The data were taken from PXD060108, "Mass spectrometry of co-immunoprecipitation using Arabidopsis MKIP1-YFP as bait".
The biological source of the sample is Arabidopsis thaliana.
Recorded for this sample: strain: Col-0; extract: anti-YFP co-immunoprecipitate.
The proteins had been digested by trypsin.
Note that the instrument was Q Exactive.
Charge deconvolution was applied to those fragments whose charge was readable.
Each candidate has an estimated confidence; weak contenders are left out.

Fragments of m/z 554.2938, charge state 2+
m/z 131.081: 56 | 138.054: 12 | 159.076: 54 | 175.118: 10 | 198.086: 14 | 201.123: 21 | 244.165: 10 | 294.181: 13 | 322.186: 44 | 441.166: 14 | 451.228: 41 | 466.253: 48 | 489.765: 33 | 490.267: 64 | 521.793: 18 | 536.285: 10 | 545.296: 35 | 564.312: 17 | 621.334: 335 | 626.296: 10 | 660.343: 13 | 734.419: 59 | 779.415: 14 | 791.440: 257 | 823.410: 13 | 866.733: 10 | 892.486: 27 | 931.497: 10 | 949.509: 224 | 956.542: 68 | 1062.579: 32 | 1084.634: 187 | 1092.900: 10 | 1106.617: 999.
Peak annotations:
175.118  y1 +R
322.186  y2 +F
451.228  y3 +E
564.312  y4 +L
621.334  y5 +G
734.419  y6 +I
791.440  y7 +G
892.486  y8 +T
949.509  y9 +G
159.076  b2 +SA
931.497  y9-H2O
466.253  y9-H2O^2
198.086  b3-H2O
131.081  a2
Interpretation: SAGTGIGLEFR
ID confidence: 99%
Next best: none in contention
Modified residues: none
Molecular formula: C48H78N14O16
Theoretical neutral mass: 1106.5720 Da
Share of listed intensity explained: 43%
Cleavages seen: 9 of 10
Measured neutral mass: 1106.573 Da
Stretches of unproven order: S1-A2